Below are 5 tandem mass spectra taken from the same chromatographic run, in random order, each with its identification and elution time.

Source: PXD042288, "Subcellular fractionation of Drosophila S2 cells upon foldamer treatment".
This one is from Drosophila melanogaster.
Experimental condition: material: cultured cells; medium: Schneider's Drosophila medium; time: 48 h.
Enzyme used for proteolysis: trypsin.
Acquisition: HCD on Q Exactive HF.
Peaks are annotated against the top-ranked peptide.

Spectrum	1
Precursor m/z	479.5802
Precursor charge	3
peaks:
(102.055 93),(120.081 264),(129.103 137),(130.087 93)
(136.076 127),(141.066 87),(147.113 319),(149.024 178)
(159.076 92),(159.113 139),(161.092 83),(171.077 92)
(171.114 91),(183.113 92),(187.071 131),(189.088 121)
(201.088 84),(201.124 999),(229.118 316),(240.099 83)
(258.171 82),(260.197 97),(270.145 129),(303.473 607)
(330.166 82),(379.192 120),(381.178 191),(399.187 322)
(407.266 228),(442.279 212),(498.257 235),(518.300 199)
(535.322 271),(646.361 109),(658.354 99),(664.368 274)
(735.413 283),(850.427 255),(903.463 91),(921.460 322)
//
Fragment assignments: 102.06 -> imm(E), 120.08 -> imm(F), 129.10 -> y1-H2O+, 130.09 -> y1-NH3+, 147.11 -> y1+, 159.08 -> internal-AD-CO, 161.09 -> internal-TS-CO, 171.08 -> internal-TS-H2O, 171.11 -> internal-VA, 187.07 -> internal-AD, 189.09 -> internal-TS, 201.09 -> internal-AE, 201.12 -> a2+, 229.12 -> b2+, 260.20 -> y2+, 330.17 -> b3+, 399.19 -> b4-H2O+, 407.27 -> y3+, 498.26 -> b5-H2O+, 518.30 -> y4-NH3+, 535.32 -> y4+, 646.36 -> y5-H2O+, 664.37 -> y5+, 735.41 -> y6+, 850.43 -> y7+, 903.46 -> y8-H2O+, 921.46 -> y8+
Call: DLTSVADAEQFLK [99%]
Elution time: 59.0 minutes

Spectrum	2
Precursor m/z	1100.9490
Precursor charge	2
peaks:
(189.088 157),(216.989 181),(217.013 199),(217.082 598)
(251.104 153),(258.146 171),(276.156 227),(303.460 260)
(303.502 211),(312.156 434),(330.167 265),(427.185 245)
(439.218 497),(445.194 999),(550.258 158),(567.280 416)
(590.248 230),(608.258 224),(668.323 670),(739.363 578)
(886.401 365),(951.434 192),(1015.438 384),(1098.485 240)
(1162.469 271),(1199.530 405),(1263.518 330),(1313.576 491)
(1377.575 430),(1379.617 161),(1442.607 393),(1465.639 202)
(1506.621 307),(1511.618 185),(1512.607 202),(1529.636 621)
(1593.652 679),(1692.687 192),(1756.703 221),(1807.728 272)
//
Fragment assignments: 189.09 -> a2+, 217.08 -> b2+, 251.10 -> internal-YS, 258.15 -> y2-H2O+, 276.16 -> y2+, 312.16 -> b3-H2O+, 330.17 -> b3+, 427.19 -> b4-H2O+, 439.22 -> y3+, 445.19 -> b4+, 550.26 -> y4-NH3+, 567.28 -> y4+, 590.25 -> b5-H2O+, 608.26 -> b5+, 668.32 -> y5+, 739.36 -> y6+, 886.40 -> y7+, 1015.44 -> y8+, 1098.49 -> y9-CH4SO+, 1162.47 -> y9+, 1199.53 -> y10-CH4SO+, 1263.52 -> y10+, 1313.58 -> y11-CH4SO+, 1377.58 -> y11+, 1442.61 -> y12-CH4SO+, 1506.62 -> y12+, 1529.64 -> y13-CH4SO+, 1593.65 -> y13+, 1756.70 -> y14+, 1807.73 -> y15-CH4SO+
Call: DTLDYSENTM(ox)EM(ox)ATQYEK [99%]
Elution time: 40.9 minutes

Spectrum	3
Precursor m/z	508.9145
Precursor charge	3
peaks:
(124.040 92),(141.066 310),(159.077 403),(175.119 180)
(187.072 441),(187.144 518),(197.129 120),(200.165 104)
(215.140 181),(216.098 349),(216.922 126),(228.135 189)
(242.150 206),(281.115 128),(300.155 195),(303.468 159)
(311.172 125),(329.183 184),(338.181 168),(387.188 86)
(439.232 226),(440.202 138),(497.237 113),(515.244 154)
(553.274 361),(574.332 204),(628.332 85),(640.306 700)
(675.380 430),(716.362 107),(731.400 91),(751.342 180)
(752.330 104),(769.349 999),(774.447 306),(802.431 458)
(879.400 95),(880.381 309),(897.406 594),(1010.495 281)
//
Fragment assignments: 159.08 -> a2+, 175.12 -> y1+, 187.07 -> b2+, 216.10 -> internal-SQ, 242.15 -> internal-QI, 300.16 -> b3+, 311.17 -> internal-LSQ-H2O, 329.18 -> internal-LSQ, 338.18 -> y2+, 387.19 -> b4+, 439.23 -> y3+, 440.20 -> y7-H2O++, 497.24 -> b5-H2O+, 515.24 -> b5+, 553.27 -> y4+, 628.33 -> b6+, 640.31 -> y5+, 751.34 -> y6-H2O+, 752.33 -> y6-NH3+, 769.35 -> y6+, 879.40 -> y7-H2O+, 880.38 -> y7-NH3+, 897.41 -> y7+, 1010.50 -> y8+
Call: GELSQIQESNTYR [99%]
Elution time: 36.8 minutes

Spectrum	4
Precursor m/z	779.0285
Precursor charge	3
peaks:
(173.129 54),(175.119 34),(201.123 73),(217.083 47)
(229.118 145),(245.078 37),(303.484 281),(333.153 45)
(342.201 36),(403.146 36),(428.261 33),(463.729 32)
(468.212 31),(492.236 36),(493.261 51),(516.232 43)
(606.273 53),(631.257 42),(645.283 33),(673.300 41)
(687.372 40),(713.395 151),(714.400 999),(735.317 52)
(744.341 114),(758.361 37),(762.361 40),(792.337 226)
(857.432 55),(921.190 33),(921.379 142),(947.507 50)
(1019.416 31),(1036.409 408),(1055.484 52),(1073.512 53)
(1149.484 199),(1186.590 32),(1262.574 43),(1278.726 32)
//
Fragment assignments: 201.12 -> a2+, 217.08 -> internal-SE, 229.12 -> b2+, 245.08 -> internal-DE, 342.20 -> b3+, 403.15 -> internal-SDEA, 492.24 -> y4+, 606.27 -> y5+, 673.30 -> b6+, 735.32 -> y6+, 744.34 -> b7+, 792.34 -> y7+, 857.43 -> b8+, 921.38 -> y8+, 1036.41 -> y9+, 1055.48 -> b10-H2O+, 1073.51 -> b10+, 1149.48 -> y10+, 1186.59 -> b11+, 1262.57 -> y11+
Call: VEISDEALSELLDEGENSEEK [99%]
Elution time: 61.6 minutes

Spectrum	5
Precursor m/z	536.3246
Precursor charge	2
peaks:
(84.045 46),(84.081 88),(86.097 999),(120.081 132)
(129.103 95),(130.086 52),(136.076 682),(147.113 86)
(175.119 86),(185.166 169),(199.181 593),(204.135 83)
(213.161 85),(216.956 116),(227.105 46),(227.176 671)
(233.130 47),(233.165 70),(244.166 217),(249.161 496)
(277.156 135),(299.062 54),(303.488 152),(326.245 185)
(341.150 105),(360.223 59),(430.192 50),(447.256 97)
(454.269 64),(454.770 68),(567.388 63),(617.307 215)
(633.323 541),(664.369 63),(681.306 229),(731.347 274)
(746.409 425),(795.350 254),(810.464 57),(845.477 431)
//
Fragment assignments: 84.05 -> imm(E-H2O), 84.08 -> imm(K-NH3), 86.10 -> imm(L/I), 129.10 -> y1-H2O+, 130.09 -> y1-NH3+, 147.11 -> y1+, 185.17 -> internal-LV-CO, 199.18 -> a2+, 204.14 -> y2+, 213.16 -> internal-LV, 227.18 -> b2+, 326.25 -> b3+, 360.22 -> y4+, 447.26 -> y5+, 633.32 -> y7+, 746.41 -> y8+, 845.48 -> y9+
Call: LLVIGESGVGK [99%]
Elution time: 43.4 minutes